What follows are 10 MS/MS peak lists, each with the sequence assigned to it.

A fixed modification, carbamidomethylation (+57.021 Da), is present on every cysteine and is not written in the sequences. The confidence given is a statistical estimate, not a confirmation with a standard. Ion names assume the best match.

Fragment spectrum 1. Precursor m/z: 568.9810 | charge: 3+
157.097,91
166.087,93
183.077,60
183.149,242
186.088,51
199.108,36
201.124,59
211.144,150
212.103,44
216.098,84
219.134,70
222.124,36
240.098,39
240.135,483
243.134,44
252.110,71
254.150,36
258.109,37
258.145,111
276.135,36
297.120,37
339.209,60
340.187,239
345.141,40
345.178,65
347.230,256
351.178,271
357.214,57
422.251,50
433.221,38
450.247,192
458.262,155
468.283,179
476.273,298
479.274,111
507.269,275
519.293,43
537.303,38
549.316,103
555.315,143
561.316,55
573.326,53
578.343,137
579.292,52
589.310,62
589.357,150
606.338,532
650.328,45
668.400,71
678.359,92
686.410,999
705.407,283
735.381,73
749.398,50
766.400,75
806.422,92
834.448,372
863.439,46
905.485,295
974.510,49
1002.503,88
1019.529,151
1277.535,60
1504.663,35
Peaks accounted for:
y2 +SL	219.13
y3 +K	347.23
y4 +E	476.27
y5 +I	589.36
y6 +P	686.41
b2 +GV	157.10
b5 +VNH	507.27
b6 +V	606.34
b7 +V	705.41
b8 +E	834.45
b9 +A	905.49
b10 +N	1019.53
y2-18	201.12
y4-18	458.26
y6-18	668.40
b6-17	589.31
b10-17	1002.50
a5	479.27
a6	578.34
internal PI-28	183.15
internal AN	186.09
internal PI	211.14
internal NP	212.10
internal EK-18	240.14
internal IE	243.13
internal NH	252.11
internal EK	258.15
internal PIE	340.19
internal EKS	345.18
internal VNH	351.18
internal VVNH	450.25
internal PIEK	468.28
internal PIEKS	555.32
Peptide candidates:
* GVVNHVVEANPIEKSL (99%)

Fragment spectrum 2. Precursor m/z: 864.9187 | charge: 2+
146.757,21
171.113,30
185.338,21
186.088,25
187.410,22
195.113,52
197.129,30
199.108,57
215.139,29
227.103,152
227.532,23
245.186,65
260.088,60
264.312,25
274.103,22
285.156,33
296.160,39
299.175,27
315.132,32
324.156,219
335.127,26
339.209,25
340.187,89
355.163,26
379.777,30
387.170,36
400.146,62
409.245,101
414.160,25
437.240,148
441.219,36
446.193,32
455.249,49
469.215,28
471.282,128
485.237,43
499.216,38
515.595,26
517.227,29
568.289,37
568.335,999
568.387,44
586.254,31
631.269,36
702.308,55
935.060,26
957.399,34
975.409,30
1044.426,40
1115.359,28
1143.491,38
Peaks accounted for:
y2 +LL	245.19
y4 +PE	471.28
y5 +P	568.34
b6	517.23
b7 +N	631.27
b8 +A	702.31
b11 +SDA	975.41
b5-18	400.15
b6-18	499.22
b11-18	957.40
b12-18	1044.43
b13-18	1143.49
internal NA	186.09
internal PP	195.11
internal VP	197.13
internal PE-28	199.11
internal PE	227.10
internal SGD	260.09
internal ASD	274.10
internal VNA	285.16
internal PPE	324.16
internal PEL	340.19
internal PPEL	437.24
Peptide candidates:
* SASGDVNASDASVPPELL (90%)

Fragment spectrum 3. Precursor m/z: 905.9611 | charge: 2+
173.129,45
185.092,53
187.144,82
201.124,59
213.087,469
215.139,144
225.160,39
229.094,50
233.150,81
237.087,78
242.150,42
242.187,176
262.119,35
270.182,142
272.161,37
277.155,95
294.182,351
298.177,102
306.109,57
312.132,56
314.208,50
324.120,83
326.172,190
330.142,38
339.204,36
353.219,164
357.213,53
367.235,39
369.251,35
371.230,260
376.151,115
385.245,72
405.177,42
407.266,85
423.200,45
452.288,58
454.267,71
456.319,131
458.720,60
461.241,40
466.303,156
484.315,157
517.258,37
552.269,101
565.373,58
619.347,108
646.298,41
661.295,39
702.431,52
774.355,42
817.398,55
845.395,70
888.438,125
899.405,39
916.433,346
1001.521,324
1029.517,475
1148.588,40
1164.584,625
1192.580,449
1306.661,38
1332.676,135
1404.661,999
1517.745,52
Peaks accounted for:
y2 +KF	294.18
y3 +I	407.27
y5 +PD	619.35
b2 +SI	201.12
b4 +CR	517.26
b5 +E	646.30
b6 +Q	774.36
b7 +A	845.40
b7^2	423.20
b8 +A	916.43
b8^2	458.72
b9 +L	1029.52
b10 +Y	1192.58
b12 +PD	1404.66
b13 +I	1517.75
y2-17	277.16
b8-17	899.41
a2	173.13
a7	817.40
a8	888.44
a9	1001.52
a10	1164.58
internal PD-28	185.09
internal PD	213.09
internal IK	242.19
internal PDI	326.17
internal DIK	357.21
internal YPD	376.15
internal PDIK	454.27
Peptide candidates:
* SICREQAALYPDIKF (99%)

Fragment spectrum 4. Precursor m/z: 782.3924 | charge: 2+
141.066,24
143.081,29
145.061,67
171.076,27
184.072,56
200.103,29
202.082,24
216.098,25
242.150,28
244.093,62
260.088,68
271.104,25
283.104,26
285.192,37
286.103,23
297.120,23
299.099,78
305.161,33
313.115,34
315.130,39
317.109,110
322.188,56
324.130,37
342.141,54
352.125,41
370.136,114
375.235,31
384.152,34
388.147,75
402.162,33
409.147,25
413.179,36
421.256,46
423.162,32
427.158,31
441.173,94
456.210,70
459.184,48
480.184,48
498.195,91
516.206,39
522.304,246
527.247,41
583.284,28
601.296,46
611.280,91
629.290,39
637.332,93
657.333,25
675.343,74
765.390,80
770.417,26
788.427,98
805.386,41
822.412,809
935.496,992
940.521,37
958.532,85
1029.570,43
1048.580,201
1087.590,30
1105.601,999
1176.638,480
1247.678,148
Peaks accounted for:
y2 +RF	322.19
y3 +V	421.26
y4 +T	522.30
y5 +D	637.33
y6 +Q	765.39
y7 +G	822.41
y8 +L	935.50
y9 +I	1048.58
y10 +G	1105.60
y11 +A	1176.64
y12 +A	1247.68
b2 +GS	145.06
b3 +G	202.08
b4 +D	317.11
b5 +A	388.15
b6 +A	459.18
b7 +G	516.21
b8 +I	629.29
y2-17	305.16
y7-17	805.39
y10-18	1087.59
b3-18	184.07
b4-18	299.10
b5-18	370.14
b6-18	441.17
b7-18	498.20
b8-18	611.28
a8	601.30
internal AA	143.08
internal AAG	200.10
internal QD-28	216.10
internal AGI	242.15
internal QD	244.09
internal SGD	260.09
internal GDAA	315.13
internal GQDT	402.16
Peptide candidates:
* GSGDAAGILGQDTVRF (99%)

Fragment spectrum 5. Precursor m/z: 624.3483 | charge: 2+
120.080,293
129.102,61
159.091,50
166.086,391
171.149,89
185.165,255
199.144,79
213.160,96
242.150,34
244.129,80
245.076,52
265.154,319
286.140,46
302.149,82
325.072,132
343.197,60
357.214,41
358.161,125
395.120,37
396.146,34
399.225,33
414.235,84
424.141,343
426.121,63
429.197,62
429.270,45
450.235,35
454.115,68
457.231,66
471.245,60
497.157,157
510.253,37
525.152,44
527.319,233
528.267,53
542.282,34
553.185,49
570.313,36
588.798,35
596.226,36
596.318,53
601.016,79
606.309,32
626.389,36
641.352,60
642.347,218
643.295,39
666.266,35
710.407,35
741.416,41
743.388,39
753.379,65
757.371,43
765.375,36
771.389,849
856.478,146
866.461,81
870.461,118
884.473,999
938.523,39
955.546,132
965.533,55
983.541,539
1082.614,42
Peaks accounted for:
y1 +F	166.09
y2 +V	265.15
b2 +KD	244.13
b3 +V	343.20
b4 +A	414.24
b5 +L	527.32
b6 +D	642.35
b7 +E	771.39
b8 +I	884.47
b9 +V	983.54
b10 +V	1082.61
b7-18	753.38
b8-18	866.46
b9-18	965.53
a7	743.39
a8	856.48
a9	955.55
internal VV-28	171.15
internal IV-28	185.17
internal VV	199.14
internal IV	213.16
internal DE	245.08
internal DVA	286.14
internal LDE	358.16
internal DVAL	399.23
internal ALDE	429.20
internal DEIV	457.23
internal LDEI	471.25
imm. F	120.08
Peptide candidates:
* KDVALDEIVVF (99%)

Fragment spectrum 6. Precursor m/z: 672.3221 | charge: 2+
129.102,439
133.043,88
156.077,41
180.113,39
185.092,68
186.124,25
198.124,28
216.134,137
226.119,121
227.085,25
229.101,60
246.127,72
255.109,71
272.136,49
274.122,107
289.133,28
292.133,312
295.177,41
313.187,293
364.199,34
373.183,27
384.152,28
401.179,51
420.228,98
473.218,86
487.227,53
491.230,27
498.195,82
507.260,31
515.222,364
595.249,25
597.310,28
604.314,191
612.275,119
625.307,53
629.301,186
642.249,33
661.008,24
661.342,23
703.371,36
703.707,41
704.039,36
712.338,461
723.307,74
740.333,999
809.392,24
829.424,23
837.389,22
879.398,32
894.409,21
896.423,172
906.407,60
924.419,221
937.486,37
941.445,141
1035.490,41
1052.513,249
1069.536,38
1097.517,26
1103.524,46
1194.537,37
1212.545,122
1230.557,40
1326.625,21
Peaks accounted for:
y2 +CL	292.13
y3 +K	420.23
y4 +S	507.26
y5 +P	604.31
y7 +PQ	829.42
b2 +DR	272.14
b3 +E	401.18
b4 +N	515.22
b5 +P	612.28
b6 +Q	740.33
b7 +P	837.39
b8 +S	924.42
b9 +K	1052.51
b10 +C	1212.55
y2-18	274.12
b2-17	255.11
b3-17	384.15
b4-17	498.20
b5-17	595.25
b6-17	723.31
b8-18	906.41
b9-17	1035.49
b10-18	1194.54
a3	373.18
a4	487.23
a6	712.34
a7	809.39
a8	896.42
internal PS	185.09
internal PQ-28	198.12
internal SK	216.13
internal PQ	226.12
internal KC	289.13
internal PSK-18	295.18
internal PSK	313.19
internal PSKC	473.22
imm. C(cam)	133.04
Peptide candidates:
* DRENPQPSKCL (99%)

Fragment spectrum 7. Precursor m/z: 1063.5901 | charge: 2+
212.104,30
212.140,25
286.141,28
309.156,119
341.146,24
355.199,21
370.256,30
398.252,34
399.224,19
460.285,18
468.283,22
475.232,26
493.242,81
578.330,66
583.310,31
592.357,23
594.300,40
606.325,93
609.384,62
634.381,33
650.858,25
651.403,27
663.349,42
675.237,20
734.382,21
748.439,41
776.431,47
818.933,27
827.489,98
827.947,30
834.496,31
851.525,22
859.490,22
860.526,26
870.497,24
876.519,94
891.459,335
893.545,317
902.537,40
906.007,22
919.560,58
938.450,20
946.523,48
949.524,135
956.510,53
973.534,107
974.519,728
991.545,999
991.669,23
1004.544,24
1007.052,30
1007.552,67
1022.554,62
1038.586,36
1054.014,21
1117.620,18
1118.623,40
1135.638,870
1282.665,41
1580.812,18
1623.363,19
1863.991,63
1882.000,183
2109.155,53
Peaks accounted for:
y8	827.49
y10 +PN	1038.59
y11 +P	1135.64
b3 +RQL	398.25
b5 +PR	651.40
b7 +PQ	876.52
b8 +D	991.55
b17	1882.00
y11-18	1117.62
b5-17	634.38
b7-17	859.49
b8-18	973.53
b8-17	974.52
b11-17	1282.67
b15-17^2	818.93
b17-18	1863.99
a3	370.26
internal PN	212.10
internal GID	286.14
internal PPN	309.16
internal PQD	341.15
internal PSIG	355.20
internal IGID	399.22
internal PSIGI	468.28
internal PPNPS	493.24
internal PSIGID	583.31
internal PRPQD	594.30
internal PPNPSI	606.33
Peptide candidates:
* RQLPRPQDPPNPSIGIDLL (90%)

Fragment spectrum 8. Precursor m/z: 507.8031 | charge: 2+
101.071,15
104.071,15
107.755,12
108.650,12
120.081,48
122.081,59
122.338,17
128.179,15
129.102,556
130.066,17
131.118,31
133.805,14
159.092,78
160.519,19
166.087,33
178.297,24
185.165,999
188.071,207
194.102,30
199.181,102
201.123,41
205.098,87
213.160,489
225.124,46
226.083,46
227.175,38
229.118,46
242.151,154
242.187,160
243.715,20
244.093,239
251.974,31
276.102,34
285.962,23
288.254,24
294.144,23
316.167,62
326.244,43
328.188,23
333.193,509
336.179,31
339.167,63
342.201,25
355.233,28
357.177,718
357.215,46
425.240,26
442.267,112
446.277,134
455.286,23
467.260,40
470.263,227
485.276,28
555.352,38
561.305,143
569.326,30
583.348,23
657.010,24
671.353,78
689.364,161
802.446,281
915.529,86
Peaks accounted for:
y1 +W	205.10
y2 +K	333.19
y3 +I	446.28
y4 +D	561.31
y5 +Q	689.36
y6 +L	802.45
y7 +L	915.53
b2 +VL	213.16
b3 +L	326.24
b5 +QD	569.33
y2-17	316.17
y5-18	671.35
y5-18^2	336.18
a2	185.17
internal LL-28	199.18
internal DI-28	201.12
internal LL	227.18
internal DI	229.12
internal LQ	242.15
internal IK	242.19
internal QD	244.09
internal LLQ	355.23
internal LQD	357.18
internal DIK	357.22
internal LLQD	470.26
internal QDIK	485.28
imm. Q	101.07
imm. W	159.09
Peptide candidates:
* VLLQDIKW (99%)

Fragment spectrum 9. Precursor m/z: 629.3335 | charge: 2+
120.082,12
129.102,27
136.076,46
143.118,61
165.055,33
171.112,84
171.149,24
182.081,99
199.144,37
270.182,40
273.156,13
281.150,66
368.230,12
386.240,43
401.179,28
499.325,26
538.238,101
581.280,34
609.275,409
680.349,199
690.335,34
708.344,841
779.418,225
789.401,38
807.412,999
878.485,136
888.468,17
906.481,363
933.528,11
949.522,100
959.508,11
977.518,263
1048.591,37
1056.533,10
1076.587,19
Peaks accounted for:
y1 +Y	182.08
y2 +V	281.15
b3 +ERD	401.18
b4 +H	538.24
b5 +A	609.28
b6 +V	708.34
b7 +V	807.41
b8 +V	906.48
b9 +A	977.52
b10 +V	1076.59
b6-18	690.34
b7-18	789.40
b8-18	888.47
b9-18	959.51
a5	581.28
a6	680.35
a7	779.42
a8	878.49
a9	949.52
a10	1048.59
internal AV-28	143.12
internal AV	171.11
internal VV-28	171.15
internal VV	199.14
internal AVV	270.18
imm. Y	136.08
Peptide candidates:
* ERDHAVVVAVY (99%)

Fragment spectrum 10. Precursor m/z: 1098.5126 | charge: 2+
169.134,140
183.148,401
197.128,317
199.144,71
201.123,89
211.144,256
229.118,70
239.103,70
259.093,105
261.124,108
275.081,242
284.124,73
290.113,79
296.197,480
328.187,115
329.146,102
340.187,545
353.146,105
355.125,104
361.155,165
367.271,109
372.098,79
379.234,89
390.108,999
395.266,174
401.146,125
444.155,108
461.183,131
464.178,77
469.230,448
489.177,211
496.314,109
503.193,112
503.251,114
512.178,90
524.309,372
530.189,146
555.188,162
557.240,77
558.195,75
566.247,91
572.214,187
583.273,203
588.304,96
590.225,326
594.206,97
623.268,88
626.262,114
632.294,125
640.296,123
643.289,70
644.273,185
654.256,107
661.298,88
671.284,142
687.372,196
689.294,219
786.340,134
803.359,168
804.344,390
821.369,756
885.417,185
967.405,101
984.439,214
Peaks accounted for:
y2 +GY	239.10
y3 +N	353.15
y7	821.37
y8 +Y	984.44
b2 +SL	201.12
b3 +C	361.16
b5 +ND	590.23
b6 +V	689.29
b7 +P	786.34
b8 +V	885.42
y4-18	464.18
y5-17	594.21
y7-18	803.36
y7-17	804.34
y8-17	967.41
b5-18	572.21
b6-18	671.28
a6	661.30
internal VPV	296.20
internal VVE	328.19
internal NDV	329.15
internal PIE	340.19
internal CND	390.11
internal VPVV	395.27
internal PIEE	469.23
internal CNDV	489.18
internal LCND	503.19
internal EYPI	503.25
internal PVVVE	524.31
internal PIEEN	583.27
internal PIEENG	640.30
internal PVVVEY	687.37
Peptide candidates:
* SLCNDVPVVVEYPIEENGY (99%)

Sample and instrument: Species of origin: Caenorhabditis elegans. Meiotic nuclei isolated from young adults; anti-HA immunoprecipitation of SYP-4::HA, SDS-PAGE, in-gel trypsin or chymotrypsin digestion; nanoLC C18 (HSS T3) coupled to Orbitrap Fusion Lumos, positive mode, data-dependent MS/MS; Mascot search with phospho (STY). Digestion of the proteins employed chymotrypsin.